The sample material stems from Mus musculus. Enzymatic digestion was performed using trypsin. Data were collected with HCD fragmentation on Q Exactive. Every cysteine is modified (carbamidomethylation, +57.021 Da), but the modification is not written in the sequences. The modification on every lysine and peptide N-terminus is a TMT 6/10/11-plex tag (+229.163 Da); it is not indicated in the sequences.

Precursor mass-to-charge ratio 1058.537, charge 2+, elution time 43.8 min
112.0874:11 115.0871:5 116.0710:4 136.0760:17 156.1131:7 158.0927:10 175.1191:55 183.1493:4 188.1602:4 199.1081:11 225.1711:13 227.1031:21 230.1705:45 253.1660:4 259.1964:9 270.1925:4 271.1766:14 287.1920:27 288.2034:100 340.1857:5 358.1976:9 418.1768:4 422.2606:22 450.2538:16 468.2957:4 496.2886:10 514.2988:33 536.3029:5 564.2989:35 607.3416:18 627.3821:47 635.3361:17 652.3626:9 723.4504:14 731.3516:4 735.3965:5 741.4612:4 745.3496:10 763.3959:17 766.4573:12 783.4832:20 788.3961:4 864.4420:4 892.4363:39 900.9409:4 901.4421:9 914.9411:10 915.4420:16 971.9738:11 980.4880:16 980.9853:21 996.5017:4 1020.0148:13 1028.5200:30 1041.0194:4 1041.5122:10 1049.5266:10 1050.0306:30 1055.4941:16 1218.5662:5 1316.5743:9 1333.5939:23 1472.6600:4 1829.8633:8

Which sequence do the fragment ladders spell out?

The neutral mass is 2115.059 Da for the 2+ precursor at m/z 1058.537.

The y series goes from the C-terminus, and its starting value is water plus a proton (19.018):
y1 175.1191: +156.1013 = R
y2 288.2034: +113.0843 = L/I
y4 514.2988: +226.0954 = possibly E + P (order not shown)
y5 627.3821: +113.0833 = L/I
y6 783.4832: +156.1011 = R
The gap from the last y ion to the whole peptide (MH+) is 1332.58, which corresponds to a gap (residues unknown)

b ladder (N-terminus first), start = proton (1.007):
b1 287.1920: +286.1847 = G with the terminal +229.16
b2 450.2538: +163.0618 = Y
b3 564.2989: +114.0451 = N
b4 635.3361: +71.0372 = A
b5 763.3959: +128.0598 = Q
b6 892.4363: +129.0404 = E
b7 1055.4941: +163.0578 = Y
b8 1218.5662: +163.0721 = Y
b9 1333.5939: +115.0277 = D

These steps get as far as GYNAQEYYDRL[226.0954]LR, leaving the gaps open. Leu and Ile weigh the same, so both are written L.

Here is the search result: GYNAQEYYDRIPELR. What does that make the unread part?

226.0954 = PE (calculated 226.095)
Whole peptide: calculated 2115.059 Da, measured 2115.059.

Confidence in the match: confident, 99%
Peak assignments: 112.0874: immonium R-NH3 | 136.0760: immonium Y | 158.0927: y1-NH3 | 175.1191: y1 | 199.1081: PE-CO internal | 227.1031: PE internal | 230.1705: tag ion | 259.1964: a1 | 270.1925: y2-H2O | 271.1766: y2-NH3 | 287.1920: b1 | 288.2034: y2 | 340.1857: IPE internal | 422.2606: a2 | 450.2538: b2 | 496.2886: y4-H2O | 514.2988: y4 | 536.3029: a3 | 564.2989: b3 | 607.3416: a4 | 627.3821: y5 | 635.3361: b4 | 735.3965: a5 | 745.3496: b10^2+ | 763.3959: b5 | 766.4573: y6-NH3 | 783.4832: y6 | 864.4420: a6 | 892.4363: b6 | 914.9411: b13^2+ | 915.4420: y14^2+ | 1049.5266: prec-H2O^2+ | 1050.0306: prec-NH3^2+ | 1055.4941: b7 | 1218.5662: b8 | 1316.5743: b9-NH3 | 1333.5939: b9 | 1472.6600: b10-NH3